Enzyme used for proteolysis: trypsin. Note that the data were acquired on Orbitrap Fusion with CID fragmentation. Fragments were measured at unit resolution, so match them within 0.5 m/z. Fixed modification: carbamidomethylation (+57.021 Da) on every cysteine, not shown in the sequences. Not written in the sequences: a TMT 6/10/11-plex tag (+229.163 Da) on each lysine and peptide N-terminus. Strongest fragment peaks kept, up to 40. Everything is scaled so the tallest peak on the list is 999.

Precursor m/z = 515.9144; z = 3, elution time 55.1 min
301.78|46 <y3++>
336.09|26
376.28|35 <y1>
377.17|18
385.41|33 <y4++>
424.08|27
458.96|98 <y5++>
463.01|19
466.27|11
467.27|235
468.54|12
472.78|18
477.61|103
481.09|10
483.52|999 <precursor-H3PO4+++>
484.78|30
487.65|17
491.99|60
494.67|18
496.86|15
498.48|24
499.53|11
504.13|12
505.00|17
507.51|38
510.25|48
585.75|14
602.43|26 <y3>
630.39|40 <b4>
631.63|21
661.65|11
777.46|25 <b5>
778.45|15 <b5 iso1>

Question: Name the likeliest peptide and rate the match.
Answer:
  EDGVM(ox)S(ph)PEK, secure, 98%